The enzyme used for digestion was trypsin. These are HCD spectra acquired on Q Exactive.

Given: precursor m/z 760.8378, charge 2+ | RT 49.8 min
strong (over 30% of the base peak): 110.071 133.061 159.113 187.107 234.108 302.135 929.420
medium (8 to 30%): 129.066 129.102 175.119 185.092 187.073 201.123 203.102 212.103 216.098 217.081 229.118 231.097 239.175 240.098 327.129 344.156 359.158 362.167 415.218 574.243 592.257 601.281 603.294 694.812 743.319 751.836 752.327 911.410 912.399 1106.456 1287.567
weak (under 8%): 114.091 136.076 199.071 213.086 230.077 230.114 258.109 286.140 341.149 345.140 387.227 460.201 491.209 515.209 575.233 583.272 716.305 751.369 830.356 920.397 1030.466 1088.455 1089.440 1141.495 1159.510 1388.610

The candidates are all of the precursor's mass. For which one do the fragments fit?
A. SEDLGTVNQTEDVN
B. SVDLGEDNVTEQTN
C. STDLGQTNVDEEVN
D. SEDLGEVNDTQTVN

Pick B, SVDLGEDNVTEQTN. b and y ions matched to peaks: 3 for A, 18 for B, 2 for C and 3 for D.

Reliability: 0.99
Explained peaks:
y1	133.061
y2	234.108
y3	362.167
y4	491.209
y5	592.257
y8	920.397
y10	1106.456
b2	187.107
b3	302.135
b4	415.218
b6	601.281
b7	716.305
b8	830.356
b9	929.420
b10	1030.466
b11	1159.510
b12	1287.567
b13	1388.610
y2-H2O	216.098
y2-NH3	217.081
y3-H2O	344.156
y3-NH3	345.140
y5-H2O	574.243
y5-NH3	575.233
y10-H2O	1088.455
y10-NH3	1089.440
b6-H2O	583.272
b9-H2O	911.410
b9-NH3	912.399
b11-H2O	1141.495
a2	159.113
parent-H2O^2	751.836
parent-NH3^2	752.327
internal VT	201.123
internal TE-CO	203.102
internal QT-H2O	212.103
internal TE-H2O	213.086
internal DL	229.118
internal DN	230.077
internal QT	230.114
internal TE	231.097
internal EQ-H2O	240.098
internal EQ	258.109
internal DLG	286.140
internal TEQ	359.158
internal TEQT	460.201